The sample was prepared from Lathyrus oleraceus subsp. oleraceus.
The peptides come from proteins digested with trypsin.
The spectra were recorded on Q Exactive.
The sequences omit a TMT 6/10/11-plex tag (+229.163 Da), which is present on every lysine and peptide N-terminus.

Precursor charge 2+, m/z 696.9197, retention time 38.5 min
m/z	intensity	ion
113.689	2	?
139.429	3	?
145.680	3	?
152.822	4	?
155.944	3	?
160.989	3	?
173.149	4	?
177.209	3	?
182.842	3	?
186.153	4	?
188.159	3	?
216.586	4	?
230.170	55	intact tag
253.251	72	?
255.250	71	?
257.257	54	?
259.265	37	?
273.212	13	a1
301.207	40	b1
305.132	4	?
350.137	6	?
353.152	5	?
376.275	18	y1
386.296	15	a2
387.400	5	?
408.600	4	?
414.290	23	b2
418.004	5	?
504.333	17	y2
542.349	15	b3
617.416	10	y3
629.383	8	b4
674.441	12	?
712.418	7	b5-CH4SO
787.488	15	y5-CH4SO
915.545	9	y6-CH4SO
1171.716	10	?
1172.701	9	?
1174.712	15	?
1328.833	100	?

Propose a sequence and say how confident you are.
AIQSM(+15.99)IQK (near certain)

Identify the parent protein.
Ubiquitin carboxyl-terminal hydrolase (KIW84_042275, A0A9D4XC05, Pisum sativum), residues 204 to 211.

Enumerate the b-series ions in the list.
b1, b2, b3 and b4.

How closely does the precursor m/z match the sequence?
The m/z should be 696.9179 in theory, so the error is +2.6 ppm.

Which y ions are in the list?
y1, y2 and y3.